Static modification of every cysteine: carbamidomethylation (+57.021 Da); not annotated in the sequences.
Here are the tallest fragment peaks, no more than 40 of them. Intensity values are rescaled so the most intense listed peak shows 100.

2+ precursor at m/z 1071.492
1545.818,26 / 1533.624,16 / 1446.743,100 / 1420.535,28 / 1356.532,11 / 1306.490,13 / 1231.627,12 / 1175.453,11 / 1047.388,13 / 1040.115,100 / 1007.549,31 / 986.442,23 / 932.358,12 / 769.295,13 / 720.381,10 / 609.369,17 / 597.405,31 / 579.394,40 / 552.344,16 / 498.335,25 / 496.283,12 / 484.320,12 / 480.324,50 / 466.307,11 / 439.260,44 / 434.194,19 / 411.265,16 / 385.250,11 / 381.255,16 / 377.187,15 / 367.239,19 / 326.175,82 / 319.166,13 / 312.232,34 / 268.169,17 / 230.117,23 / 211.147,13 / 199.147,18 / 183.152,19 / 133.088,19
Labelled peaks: 319.166 = y3 | 434.194 = y4 | 769.295 = y7 | 932.358 = y8 | 1047.388 = y9 | 1175.453 = y10 | 1306.490 = y11 | 1420.535 = y12 | 1533.624 = y13 | 986.442 = y17(2+) | 268.169 = b3 | 381.255 = b4 | 496.283 = b5 | 609.369 = b6 | 1356.532 = y12-CH4SO | 326.175 = int PLD | 439.260 = int IPLD | 552.344 = int PLDII
Top hit: GIPLDIINMQDYGM[Oxidation]MN[Deamidated]GDK
Chance of being right: 0.50
Competing matches: GIPLDIINMQDYGMM[Oxidation]N[Deamidated]GDK (confidence 0.50)
The peaks do not settle the modification site.
Precursor neutral mass: 2140.969 Da

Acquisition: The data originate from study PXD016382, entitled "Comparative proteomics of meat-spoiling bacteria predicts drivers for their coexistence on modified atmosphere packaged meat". Conditions of this sample: material: bacterial cells; medium: meat simulation medium; time: exponential growth phase. Digestion enzyme: trypsin. Acquisition details: instrument Q Exactive HF-X, fragmentation HCD.